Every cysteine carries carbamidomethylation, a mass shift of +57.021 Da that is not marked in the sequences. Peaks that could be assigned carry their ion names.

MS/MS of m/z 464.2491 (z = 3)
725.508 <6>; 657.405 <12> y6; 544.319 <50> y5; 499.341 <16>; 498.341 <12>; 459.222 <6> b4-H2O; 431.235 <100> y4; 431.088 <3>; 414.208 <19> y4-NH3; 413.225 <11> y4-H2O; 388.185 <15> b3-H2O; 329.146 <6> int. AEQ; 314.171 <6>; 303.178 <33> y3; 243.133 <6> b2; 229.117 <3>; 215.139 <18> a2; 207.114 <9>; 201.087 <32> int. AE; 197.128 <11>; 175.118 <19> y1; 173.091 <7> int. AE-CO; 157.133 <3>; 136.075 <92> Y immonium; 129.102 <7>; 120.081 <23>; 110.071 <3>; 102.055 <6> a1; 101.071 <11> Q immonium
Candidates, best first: {"ELYAEQLIQAGR": "high"}
Formula: C61H99N17O20 | Theoretical neutral mass: 1389.7252 Da | Precursor error: +0.2 ppm | Share of listed intensity explained: 82% | Measured neutral mass: 1389.725 Da | Order taken from the database: E1-L2, Y3-Q6, A10-G11

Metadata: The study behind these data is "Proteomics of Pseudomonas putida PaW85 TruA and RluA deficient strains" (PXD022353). The sample was sourced from Pseudomonas putida KT2440. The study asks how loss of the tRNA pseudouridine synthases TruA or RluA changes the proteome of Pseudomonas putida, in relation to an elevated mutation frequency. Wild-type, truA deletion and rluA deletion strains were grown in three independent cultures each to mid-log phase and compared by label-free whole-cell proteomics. The sample: strain: PaW85 (KT2440 isogenic); material: whole cells; genotype: wild type; medium: M9 glucose + casamino acids; time: mid-log phase. The enzyme used for digestion was trypsin. The instrument used was LTQ Orbitrap XL.